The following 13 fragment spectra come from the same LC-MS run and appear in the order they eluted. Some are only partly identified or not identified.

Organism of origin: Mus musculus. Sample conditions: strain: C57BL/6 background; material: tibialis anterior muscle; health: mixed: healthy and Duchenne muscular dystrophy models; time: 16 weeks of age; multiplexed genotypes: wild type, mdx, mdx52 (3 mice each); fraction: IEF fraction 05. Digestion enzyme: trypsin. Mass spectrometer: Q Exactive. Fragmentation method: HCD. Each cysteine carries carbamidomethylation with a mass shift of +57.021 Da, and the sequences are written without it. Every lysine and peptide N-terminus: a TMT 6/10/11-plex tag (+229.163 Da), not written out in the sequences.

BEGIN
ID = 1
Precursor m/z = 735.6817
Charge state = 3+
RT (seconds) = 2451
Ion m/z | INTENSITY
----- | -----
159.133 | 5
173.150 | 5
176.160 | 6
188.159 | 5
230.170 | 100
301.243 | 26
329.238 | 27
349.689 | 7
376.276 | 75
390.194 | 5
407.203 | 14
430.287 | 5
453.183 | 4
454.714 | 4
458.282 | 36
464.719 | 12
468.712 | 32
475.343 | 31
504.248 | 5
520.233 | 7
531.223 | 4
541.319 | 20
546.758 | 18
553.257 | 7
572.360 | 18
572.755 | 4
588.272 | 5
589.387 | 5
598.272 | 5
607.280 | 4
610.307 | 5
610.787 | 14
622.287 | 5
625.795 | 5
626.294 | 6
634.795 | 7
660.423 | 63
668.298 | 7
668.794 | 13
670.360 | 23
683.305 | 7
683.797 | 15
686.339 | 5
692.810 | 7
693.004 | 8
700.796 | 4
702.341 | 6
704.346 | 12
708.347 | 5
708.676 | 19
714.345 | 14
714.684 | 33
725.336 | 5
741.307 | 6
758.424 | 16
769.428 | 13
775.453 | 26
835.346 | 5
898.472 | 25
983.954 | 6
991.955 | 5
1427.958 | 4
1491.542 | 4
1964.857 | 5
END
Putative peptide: VEM[Oxidation]EVEVSEDDANVK with a calcium ion in place of two protons (+37.947 Da); the site is not settled, probability 0.90
Interpreted peaks:
* 230.170 = whole tag
* 376.276 = y1
* 660.423 = y4
* 458.282 = b2
* 714.684 = p-CH4SO³⁺ M+1
* 475.343 = y2
* 329.238 = b1
* 775.453 = y5
* 301.243 = a1
* 898.472 = b6-CH4SO
* 670.360 = b4-CH4SO
* 541.319 = b3-CH4SO
* 572.360 = y3-NH3
* 758.424 = y5-NH3
* 714.345 = p-CH4SO³⁺
* 769.428 = b5-CH4SO
* 464.719 = y6²⁺
* 520.233 = y7-H2O²⁺
* 622.287 = y9²⁺
* 589.387 = y3
* 430.287 = a2
* 572.755 = y8²⁺

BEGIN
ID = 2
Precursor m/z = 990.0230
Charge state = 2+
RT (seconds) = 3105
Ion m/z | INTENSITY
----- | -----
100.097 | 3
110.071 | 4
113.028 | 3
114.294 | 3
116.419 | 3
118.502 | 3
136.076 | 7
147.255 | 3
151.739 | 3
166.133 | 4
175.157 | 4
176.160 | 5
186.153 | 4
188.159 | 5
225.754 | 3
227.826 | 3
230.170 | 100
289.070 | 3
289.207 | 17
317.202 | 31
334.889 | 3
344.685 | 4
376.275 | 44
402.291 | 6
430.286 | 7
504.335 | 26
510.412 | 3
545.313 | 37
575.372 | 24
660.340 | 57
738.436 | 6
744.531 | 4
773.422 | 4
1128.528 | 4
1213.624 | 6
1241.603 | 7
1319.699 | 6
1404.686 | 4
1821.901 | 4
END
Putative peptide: SIDDLED[Dehydrated]ELYAQK, probability 0.80; else SIDDLEDE[Dehydrated]LYAQK, probability 0.05; else SIDDLE[Dehydrated]DELYAQK, probability 0.05
Interpreted peaks for the first candidate:
* 230.170 = whole tag
* 660.340 = b4
* 376.275 = y1
* 545.313 = b3
* 317.202 = b1
* 504.335 = y2
* 575.372 = y3
* 289.207 = a1
* 1241.603 = b9
* 136.076 = immonium Y
* 430.286 = b2
* 402.291 = a2
* 738.436 = y4
* 1319.699 = y9
* 1128.528 = b8
* 773.422 = b5
* 1404.686 = b10

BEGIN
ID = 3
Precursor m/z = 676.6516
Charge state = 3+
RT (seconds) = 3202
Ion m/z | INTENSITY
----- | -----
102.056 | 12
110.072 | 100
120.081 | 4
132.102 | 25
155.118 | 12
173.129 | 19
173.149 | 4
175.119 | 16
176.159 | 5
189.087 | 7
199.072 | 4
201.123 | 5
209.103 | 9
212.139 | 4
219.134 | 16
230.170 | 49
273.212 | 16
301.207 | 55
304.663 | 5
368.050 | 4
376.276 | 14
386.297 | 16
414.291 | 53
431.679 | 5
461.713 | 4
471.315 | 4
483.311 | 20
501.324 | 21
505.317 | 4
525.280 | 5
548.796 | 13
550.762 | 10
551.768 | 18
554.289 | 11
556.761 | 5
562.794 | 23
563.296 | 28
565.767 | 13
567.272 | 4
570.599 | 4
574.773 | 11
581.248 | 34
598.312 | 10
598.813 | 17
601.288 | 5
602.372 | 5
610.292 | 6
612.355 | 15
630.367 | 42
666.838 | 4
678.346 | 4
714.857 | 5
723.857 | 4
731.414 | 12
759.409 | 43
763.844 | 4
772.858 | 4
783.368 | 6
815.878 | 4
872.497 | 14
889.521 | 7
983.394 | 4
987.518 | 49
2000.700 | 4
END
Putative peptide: AISEELDHALNDM[Oxidation]TSI, carrying an aluminium ion in place of three protons (+23.958 Da) at an undetermined site, probability 0.90
Interpreted peaks:
* 110.072 = immonium H
* 301.207 = b1
* 414.291 = b2
* 230.170 = whole tag
* 759.409 = b5
* 630.367 = b4
* 132.102 = y1
* 501.324 = b3
* 483.311 = b3-H2O
* 219.134 = y2
* 273.212 = a1
* 386.297 = a2
* 612.355 = b4-H2O
* 872.497 = b6
* 565.767 = b8-H2O²⁺
* 102.056 = immonium E
* 731.414 = a5
* 574.773 = b8²⁺
* 209.103 = internal HA
* 189.087 = internal TS
* 610.292 = b9²⁺
* 602.372 = a4
* 601.288 = b9-H2O²⁺
* 201.123 = y2-H2O
* 714.857 = b11-H2O²⁺
* 772.858 = b12-NH3²⁺
* 723.857 = b11²⁺
* 666.838 = b10²⁺

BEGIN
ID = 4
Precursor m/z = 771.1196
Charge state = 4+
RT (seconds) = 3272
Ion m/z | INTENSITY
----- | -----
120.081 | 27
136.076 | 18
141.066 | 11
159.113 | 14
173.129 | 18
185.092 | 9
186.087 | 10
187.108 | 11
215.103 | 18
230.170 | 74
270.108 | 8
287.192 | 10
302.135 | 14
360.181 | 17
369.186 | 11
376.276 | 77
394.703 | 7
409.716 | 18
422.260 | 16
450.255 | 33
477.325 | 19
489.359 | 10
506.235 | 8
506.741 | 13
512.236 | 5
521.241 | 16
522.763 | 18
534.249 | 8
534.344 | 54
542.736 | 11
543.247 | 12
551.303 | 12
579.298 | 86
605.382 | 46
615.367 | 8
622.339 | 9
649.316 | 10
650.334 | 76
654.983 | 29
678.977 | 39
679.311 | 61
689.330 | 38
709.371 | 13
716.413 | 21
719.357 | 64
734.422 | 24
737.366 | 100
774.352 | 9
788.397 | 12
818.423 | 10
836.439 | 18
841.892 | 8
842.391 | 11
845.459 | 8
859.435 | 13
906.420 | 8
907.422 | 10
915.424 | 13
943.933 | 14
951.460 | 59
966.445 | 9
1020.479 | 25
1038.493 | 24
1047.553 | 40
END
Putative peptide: GYEASVDSLTFGAVTGPDPSEEAGTK with a calcium ion in place of two protons (+37.947 Da); the site is not settled, probability 0.90
Interpreted peaks:
* 737.366 = b5
* 579.298 = b3
* 376.276 = y1
* 650.334 = b4
* 230.170 = whole tag
* 719.357 = b5-H2O
* 951.460 = b7
* 534.344 = y3
* 605.382 = y4
* 1047.553 = y8
* 450.255 = b2
* 120.081 = immonium F
* 1020.479 = b8-H2O
* 1038.493 = b8
* 734.422 = y5
* 716.413 = y5-H2O
* 477.325 = y2
* 836.439 = b6
* 136.076 = immonium Y
* 215.103 = internal VD
* 422.260 = a2
* 302.135 = internal SVD
* 159.113 = internal SV-CO
* 709.371 = a5
* 915.424 = y16²⁺
* 551.303 = a3
* 842.391 = y15²⁺ M+1
* 187.108 = internal SV
* 287.192 = b1
* 818.423 = b6-H2O
* 622.339 = a4
* 185.092 = internal PS
* 906.420 = y16-H2O²⁺
* 845.459 = y6-H2O
* 841.892 = y15²⁺

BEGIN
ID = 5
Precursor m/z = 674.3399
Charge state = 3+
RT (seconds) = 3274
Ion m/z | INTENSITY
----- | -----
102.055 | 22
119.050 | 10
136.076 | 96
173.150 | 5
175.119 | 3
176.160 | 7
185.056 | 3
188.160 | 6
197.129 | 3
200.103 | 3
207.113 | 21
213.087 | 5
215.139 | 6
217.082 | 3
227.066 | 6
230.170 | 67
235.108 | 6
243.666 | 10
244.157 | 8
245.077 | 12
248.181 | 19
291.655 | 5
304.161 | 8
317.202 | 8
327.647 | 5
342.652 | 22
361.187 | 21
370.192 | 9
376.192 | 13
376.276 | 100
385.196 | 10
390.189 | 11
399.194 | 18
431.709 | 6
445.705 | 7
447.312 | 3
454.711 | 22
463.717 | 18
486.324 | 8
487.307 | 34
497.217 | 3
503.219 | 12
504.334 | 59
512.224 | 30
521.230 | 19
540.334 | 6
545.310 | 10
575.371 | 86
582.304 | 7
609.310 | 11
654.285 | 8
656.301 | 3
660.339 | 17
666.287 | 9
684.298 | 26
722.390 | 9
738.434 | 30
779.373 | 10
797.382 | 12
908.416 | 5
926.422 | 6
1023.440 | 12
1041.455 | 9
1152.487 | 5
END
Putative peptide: SIDDLEDELYAQK and an aluminium ion in place of three protons (+23.958 Da), position not fixed by the fragments, probability 0.90
Interpreted peaks:
* 376.276 = y1
* 136.076 = immonium Y
* 575.371 = y3
* 230.170 = whole tag
* 504.334 = y2
* 487.307 = y2-NH3
* 738.434 = y4
* 684.298 = b4
* 102.055 = immonium E
* 207.113 = internal YA-CO
* 1023.440 = b7-H2O
* 245.077 = internal ED
* 797.382 = b5
* 779.373 = b5-H2O
* 545.310 = b3
* 666.287 = b4-H2O
* 1041.455 = b7
* 244.157 = y2-NH3²⁺
* 317.202 = b1
* 486.324 = y2-H2O
* 926.422 = b6
* 235.108 = internal YA
* 227.066 = internal ED-H2O
* 908.416 = b6-H2O
* 1152.487 = b8-H2O
* 217.082 = internal ED-CO
* 656.301 = a4
* 200.103 = internal AQ

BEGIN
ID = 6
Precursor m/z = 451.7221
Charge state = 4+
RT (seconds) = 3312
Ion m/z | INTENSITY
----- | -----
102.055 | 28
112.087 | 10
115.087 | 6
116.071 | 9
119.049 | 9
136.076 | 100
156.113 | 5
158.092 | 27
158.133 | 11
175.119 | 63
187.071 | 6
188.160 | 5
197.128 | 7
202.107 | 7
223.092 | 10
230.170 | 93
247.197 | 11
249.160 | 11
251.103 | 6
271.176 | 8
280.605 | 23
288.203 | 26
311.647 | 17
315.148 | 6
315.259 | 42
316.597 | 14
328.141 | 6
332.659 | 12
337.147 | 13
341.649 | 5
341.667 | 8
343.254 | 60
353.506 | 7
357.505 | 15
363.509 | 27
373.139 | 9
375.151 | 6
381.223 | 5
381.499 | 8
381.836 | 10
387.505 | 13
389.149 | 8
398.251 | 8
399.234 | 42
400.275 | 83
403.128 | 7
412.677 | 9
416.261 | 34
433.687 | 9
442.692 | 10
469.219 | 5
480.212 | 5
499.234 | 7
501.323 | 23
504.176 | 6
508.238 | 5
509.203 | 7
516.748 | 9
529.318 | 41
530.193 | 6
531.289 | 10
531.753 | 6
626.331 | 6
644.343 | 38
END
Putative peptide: IGEDYISDLDQLR, carrying a calcium ion in place of two protons (+37.947 Da) at an undetermined site, probability 0.90
Interpreted peaks:
* 136.076 = immonium Y
* 230.170 = whole tag
* 400.275 = b2
* 175.119 = y1
* 343.254 = b1
* 315.259 = a1
* 399.234 = y3-NH3
* 529.318 = b3
* 644.343 = b4
* 416.261 = y3
* 102.055 = immonium E
* 158.092 = y1-NH3
* 288.203 = y2
* 501.323 = a3
* 332.659 = y5-H2O²⁺
* 442.692 = y7²⁺
* 112.087 = immonium R-NH3
* 433.687 = y7-H2O²⁺
* 398.251 = y3-H2O
* 271.176 = y2-NH3
* 341.667 = y5²⁺
* 499.234 = y8²⁺
* 187.071 = internal GE
* 626.331 = b4-H2O

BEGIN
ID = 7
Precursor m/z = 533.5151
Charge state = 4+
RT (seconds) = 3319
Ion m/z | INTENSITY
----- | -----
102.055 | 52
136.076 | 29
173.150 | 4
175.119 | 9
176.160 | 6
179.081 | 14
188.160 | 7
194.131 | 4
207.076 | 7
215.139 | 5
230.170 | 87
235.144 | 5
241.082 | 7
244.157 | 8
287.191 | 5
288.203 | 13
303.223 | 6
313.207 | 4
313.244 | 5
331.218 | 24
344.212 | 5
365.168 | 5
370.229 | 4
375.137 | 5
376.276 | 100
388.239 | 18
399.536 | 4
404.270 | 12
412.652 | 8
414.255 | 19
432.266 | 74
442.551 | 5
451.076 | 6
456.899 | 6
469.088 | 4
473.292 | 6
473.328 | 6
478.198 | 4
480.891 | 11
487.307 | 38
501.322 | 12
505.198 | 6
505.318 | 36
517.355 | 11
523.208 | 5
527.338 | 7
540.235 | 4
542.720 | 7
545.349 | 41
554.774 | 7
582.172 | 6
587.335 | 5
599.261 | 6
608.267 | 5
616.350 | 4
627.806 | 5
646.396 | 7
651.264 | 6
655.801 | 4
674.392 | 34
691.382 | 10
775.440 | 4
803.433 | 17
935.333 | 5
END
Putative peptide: TTLEELLEEDGEEK with a calcium ion in place of two protons (+37.947 Da); the site is not settled, probability 0.90
Interpreted peaks:
* 376.276 = y1
* 230.170 = whole tag
* 432.266 = b2
* 102.055 = immonium E
* 545.349 = b3
* 487.307 = y2-H2O
* 505.318 = y2
* 674.392 = b4
* 331.218 = b1
* 414.255 = b2-H2O
* 803.433 = b5
* 404.270 = a2
* 517.355 = a3
* 691.382 = y4
* 244.157 = y2-H2O²⁺
* 542.720 = y7-H2O²⁺
* 527.338 = b3-H2O
* 646.396 = a4
* 599.261 = y8-H2O²⁺
* 303.223 = a1
* 608.267 = y8²⁺
* 215.139 = internal TL
* 616.350 = y3-H2O
* 478.198 = y6-H2O²⁺
* 775.440 = a5
* 469.088 = internal EED[Cation:Ca]G
* 655.801 = y9-H2O²⁺

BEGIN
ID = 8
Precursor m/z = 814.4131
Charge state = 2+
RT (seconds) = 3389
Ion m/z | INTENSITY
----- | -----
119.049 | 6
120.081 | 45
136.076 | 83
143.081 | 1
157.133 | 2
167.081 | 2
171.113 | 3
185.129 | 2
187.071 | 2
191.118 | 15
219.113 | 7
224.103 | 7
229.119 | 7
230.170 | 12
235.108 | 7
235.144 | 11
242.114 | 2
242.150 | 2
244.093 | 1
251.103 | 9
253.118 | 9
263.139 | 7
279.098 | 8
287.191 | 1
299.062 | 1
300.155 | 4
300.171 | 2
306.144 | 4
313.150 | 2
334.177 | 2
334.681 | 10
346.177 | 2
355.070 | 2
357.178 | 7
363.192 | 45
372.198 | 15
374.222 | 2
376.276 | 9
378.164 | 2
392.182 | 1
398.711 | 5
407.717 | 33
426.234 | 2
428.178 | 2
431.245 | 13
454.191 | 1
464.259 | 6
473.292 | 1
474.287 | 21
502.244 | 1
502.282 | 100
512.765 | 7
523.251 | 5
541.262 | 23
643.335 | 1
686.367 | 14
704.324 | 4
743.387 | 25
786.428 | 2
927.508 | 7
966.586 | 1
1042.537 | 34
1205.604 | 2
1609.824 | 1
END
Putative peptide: GSGAPSGALDYVAFS, probability 0.99
Cleavages seen: 10 of 14
Interpreted peaks:
* 502.282 = b4
* 136.076 = immonium Y
* 120.081 = immonium F
* 1042.537 = b10
* 743.387 = b7
* 541.262 = internal PSGALD
* 474.287 = a4
* 191.118 = internal AF-CO
* 686.367 = b6
* 431.245 = b3
* 230.170 = whole tag
* 235.144 = internal YV-CO
* 253.118 = y2
* 251.103 = internal DY-CO
* 279.098 = internal DY
* 229.119 = internal LD
* 357.178 = internal GALD
* 235.108 = y2-H2O
* 927.508 = b9
* 263.139 = internal YV
* 224.103 = internal PSG-H2O
* 219.113 = internal AF
* 300.155 = internal ALD
* 306.144 = y3-H2O
* 171.113 = internal VA
* 313.150 = internal SGAP
* 185.129 = internal AL
* 426.234 = internal PSGAL
* 242.150 = internal GAL
* 1205.604 = b11
* 157.133 = internal AL-CO
* 374.222 = b2
* 334.177 = internal YVA
* 378.164 = internal DYV
* 242.114 = internal PSG
* 287.191 = b1
* 392.182 = internal LDY

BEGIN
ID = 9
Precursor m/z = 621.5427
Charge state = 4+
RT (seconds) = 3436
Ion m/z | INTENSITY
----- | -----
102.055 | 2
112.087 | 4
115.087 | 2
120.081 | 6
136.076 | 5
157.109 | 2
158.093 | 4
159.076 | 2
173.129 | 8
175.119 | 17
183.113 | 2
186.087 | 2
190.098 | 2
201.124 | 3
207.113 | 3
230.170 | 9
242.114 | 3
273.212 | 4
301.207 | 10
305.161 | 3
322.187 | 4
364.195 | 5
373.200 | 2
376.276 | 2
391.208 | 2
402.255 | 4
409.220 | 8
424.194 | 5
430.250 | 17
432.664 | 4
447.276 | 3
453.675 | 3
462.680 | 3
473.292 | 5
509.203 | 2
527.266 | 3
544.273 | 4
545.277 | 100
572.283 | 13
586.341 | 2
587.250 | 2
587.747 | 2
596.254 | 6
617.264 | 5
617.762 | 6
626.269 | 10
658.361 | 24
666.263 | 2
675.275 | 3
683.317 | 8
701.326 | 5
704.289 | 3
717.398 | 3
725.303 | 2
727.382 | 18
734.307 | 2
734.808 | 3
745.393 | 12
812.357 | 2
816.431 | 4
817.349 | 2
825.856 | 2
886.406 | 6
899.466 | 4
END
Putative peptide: AEDLSATVTDVVEGQEYSFR with a calcium ion in place of two protons (+37.947 Da) (unlocalised), probability 0.90
Interpreted peaks:
* 545.277 = b3
* 658.361 = b4
* 727.382 = b5-H2O
* 430.250 = b2
* 175.119 = y1
* 572.283 = y4
* 745.393 = b5
* 626.269 = y10²⁺
* 301.207 = b1
* 230.170 = whole tag
* 683.317 = y5-H2O
* 409.220 = y3
* 173.129 = internal LS-CO
* 617.762 = y10-NH3²⁺
* 120.081 = immonium F
* 886.406 = y7
* 617.264 = y10-H2O²⁺
* 701.326 = y5
* 136.076 = immonium Y
* 816.431 = b6
* 158.093 = y1-NH3
* 112.087 = immonium R-NH3
* 322.187 = y2
* 899.466 = b7-H2O
* 273.212 = a1
* 402.255 = a2
* 201.124 = internal LS
* 734.808 = y12²⁺ M+1
* 527.266 = b3-H2O
* 305.161 = y2-NH3
* 717.398 = a5
* 675.275 = y11-NH3²⁺
* 183.113 = internal LS-H2O
* 391.208 = y3-H2O
* 734.307 = y12²⁺
* 812.357 = y6-NH3
* 157.109 = y1-H2O
* 159.076 = internal SA
* 725.303 = y12-H2O²⁺
* 102.055 = immonium E
* 825.856 = y14-NH3²⁺
* 186.087 = internal GQ

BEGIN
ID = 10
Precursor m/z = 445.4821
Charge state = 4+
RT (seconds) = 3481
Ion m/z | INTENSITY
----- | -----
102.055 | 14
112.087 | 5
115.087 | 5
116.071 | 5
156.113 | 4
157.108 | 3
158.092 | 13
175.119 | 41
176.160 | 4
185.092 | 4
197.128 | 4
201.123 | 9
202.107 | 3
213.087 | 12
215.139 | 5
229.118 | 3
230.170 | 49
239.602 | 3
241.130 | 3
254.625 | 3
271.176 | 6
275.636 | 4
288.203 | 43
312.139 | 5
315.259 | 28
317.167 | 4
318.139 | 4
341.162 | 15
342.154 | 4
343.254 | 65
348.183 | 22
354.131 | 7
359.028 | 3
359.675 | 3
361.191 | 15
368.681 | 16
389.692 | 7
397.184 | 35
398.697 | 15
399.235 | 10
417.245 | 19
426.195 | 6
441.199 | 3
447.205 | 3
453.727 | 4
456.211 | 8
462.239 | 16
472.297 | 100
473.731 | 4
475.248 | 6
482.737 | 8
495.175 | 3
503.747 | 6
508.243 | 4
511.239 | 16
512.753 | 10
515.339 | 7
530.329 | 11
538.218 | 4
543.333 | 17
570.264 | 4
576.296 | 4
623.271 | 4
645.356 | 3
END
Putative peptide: LEAPDIDLDLELR and a calcium ion in place of two protons (+37.947 Da), position not fixed by the fragments, probability 0.90
Interpreted peaks:
* 472.297 = b2
* 343.254 = b1
* 230.170 = whole tag
* 288.203 = y2
* 175.119 = y1
* 315.259 = a1
* 417.245 = y3
* 543.333 = b3
* 102.055 = immonium E
* 158.092 = y1-NH3
* 213.087 = internal PD
* 530.329 = y4
* 399.235 = y3-H2O
* 512.753 = y8²⁺
* 201.123 = internal DI-CO
* 456.211 = y7²⁺
* 515.339 = a3
* 271.176 = y2-NH3
* 503.747 = y8-H2O²⁺
* 112.087 = immonium R-NH3
* 570.264 = y9²⁺
* 185.092 = internal PD-CO
* 229.118 = internal DI
* 495.175 = internal DID[Cation:Ca]L
* 157.108 = y1-H2O
* 447.205 = y7-H2O²⁺
* 645.356 = y5

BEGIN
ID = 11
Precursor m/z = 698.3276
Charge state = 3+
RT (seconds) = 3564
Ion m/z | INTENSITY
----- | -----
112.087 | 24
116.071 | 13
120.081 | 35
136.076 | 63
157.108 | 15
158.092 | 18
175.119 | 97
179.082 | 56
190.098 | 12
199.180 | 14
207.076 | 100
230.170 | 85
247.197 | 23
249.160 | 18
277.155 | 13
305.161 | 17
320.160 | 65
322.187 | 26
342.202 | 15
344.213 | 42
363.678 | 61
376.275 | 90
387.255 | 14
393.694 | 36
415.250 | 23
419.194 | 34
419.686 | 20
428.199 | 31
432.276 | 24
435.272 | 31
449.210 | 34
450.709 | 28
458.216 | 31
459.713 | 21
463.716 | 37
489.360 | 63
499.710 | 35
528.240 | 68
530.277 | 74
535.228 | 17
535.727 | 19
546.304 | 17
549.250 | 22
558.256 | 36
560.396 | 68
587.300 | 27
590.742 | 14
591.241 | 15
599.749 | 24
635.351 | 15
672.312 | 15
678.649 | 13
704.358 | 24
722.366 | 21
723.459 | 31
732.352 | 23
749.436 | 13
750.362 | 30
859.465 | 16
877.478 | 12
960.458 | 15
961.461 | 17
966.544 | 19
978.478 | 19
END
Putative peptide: NADGYIDAEELAEIFR, carrying a calcium ion in place of two protons (+37.947 Da) at an undetermined site, probability 0.90
Interpreted peaks:
* 175.119 = y1
* 230.170 = whole tag
* 530.277 = b3
* 136.076 = immonium Y
* 344.213 = b1
* 558.256 = y9²⁺
* 120.081 = immonium F
* 449.210 = y7-H2O²⁺
* 458.216 = y7²⁺
* 435.272 = y3
* 750.362 = b5
* 587.300 = b4
* 322.187 = y2
* 112.087 = immonium R-NH3
* 415.250 = b2
* 732.352 = b5-H2O
* 549.250 = y9-H2O²⁺
* 722.366 = a5
* 978.478 = b7
* 158.092 = y1-NH3
* 961.461 = b7-H2O M+1
* 546.304 = y4-H2O
* 305.161 = y2-NH3
* 672.312 = y11²⁺
* 157.108 = y1-H2O
* 960.458 = b7-H2O
* 635.351 = y5
* 387.255 = a2

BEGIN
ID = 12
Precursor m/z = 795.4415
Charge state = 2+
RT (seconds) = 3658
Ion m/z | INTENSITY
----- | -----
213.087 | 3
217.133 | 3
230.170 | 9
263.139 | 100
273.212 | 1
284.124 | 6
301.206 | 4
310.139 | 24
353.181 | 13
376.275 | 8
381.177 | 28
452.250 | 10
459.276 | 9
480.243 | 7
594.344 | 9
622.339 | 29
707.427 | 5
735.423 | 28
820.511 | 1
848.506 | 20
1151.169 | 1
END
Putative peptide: ATGYILPPDAVPF, probability 0.99
Cleavages seen: 6 of 12
Interpreted peaks:
* 263.139 = y2
* 622.339 = b4
* 735.423 = b5
* 381.177 = internal PPDA
* 310.139 = internal PPD
* 848.506 = b6
* 230.170 = whole tag
* 594.344 = a4
* 459.276 = b3
* 480.243 = internal PPDAV
* 284.124 = internal PDA
* 707.427 = a5
* 301.206 = b1
* 213.087 = internal PD
* 273.212 = a1
* 820.511 = a6

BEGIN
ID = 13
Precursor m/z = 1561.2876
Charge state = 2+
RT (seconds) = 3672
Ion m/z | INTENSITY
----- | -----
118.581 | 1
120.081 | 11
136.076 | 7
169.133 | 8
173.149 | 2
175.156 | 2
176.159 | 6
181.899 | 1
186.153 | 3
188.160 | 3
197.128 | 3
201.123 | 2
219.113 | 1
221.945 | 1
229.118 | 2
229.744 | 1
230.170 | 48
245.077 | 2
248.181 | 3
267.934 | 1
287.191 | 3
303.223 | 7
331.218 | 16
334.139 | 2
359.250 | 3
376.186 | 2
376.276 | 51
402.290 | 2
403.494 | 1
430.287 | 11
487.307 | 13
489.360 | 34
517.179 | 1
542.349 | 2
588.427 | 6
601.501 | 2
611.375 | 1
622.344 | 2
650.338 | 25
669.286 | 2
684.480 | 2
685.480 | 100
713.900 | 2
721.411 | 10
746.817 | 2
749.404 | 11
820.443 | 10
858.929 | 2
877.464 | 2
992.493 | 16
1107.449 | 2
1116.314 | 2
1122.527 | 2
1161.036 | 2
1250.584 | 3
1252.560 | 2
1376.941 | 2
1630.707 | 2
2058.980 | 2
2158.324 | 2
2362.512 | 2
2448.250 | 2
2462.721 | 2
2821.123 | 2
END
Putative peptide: TVGM[Dioxidation]VAGDEESYEVFADLFDPVIK, probability 0.90
Cleavages seen: 13 of 23
Interpreted peaks:
* 685.480 = y4
* 376.276 = y1
* 230.170 = whole tag
* 489.360 = y2
* 650.338 = b4
* 331.218 = b1
* 992.493 = b8
* 487.307 = b3
* 120.081 = immonium F
* 430.287 = b2
* 749.404 = b5
* 721.411 = a5
* 820.443 = b6
* 169.133 = internal PV-CO
* 136.076 = immonium Y
* 303.223 = a1
* 588.427 = y3
* 1250.584 = b10
* 197.128 = internal PV
* 359.250 = y1-NH3
* 334.139 = internal FAD
* 229.118 = internal EV
* 245.077 = internal DE
* 877.464 = b7
* 376.186 = internal EVF
* 402.290 = a2
* 622.344 = a4
* 201.123 = internal EV-CO
* 219.113 = internal FA